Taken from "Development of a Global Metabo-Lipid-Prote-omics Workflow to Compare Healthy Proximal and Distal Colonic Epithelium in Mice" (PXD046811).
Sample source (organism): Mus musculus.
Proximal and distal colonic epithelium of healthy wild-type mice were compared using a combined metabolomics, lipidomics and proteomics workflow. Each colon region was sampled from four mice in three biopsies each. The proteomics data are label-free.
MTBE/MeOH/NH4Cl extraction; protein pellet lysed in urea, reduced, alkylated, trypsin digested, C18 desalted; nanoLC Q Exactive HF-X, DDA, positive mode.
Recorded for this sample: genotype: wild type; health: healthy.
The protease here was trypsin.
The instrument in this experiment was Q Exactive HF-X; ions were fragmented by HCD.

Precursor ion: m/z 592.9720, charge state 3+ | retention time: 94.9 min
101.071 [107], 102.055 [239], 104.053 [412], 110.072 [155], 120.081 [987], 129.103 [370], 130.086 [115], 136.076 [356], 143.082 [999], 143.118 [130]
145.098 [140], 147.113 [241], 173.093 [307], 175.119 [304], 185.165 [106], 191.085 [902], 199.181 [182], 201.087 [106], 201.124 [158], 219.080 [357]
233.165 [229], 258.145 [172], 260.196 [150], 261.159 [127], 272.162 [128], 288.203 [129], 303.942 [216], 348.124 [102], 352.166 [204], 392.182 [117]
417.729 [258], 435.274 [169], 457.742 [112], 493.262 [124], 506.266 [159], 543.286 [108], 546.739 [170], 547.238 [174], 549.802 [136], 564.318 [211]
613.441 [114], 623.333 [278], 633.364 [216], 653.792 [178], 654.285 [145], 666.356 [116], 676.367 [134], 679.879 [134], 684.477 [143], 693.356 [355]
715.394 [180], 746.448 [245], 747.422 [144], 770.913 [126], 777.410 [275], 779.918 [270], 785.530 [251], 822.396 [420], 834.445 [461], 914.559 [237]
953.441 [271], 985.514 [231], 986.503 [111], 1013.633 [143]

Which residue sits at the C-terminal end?
K, lysine.

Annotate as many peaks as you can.
147.113 [y1]; 777.410 [y7]; 457.742 [y8++]; 985.514 [y9]; 493.262 [y9++]; 549.802 [y10++]; 679.879 [y12++]; 715.394 [y13++]; 779.918 [y14++]; 219.080 [b2]; 348.124 [b3]; 129.103 [y1-H2O]; 130.086 [y1-NH3]; 258.145 [y2-H2O]; 770.913 [y14-H2O++]; 191.085 [a2]; 102.055 [imm. E]; 104.053 [imm. M]; 110.072 [imm. H]; 120.081 [imm. F]

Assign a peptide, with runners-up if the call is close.
#1 SMEAIFLAHGPSFIEK	98%
Looks chimeric with: TAVETAVLLLR, 2+, precursor 593.36. Ions: 173.093 [b2]; 175.119 [y1]; 272.162 [b3]; 288.203 [y2]; 613.441 [y5]; 684.477 [y6]; 785.530 [y7]; 1013.633 [y9]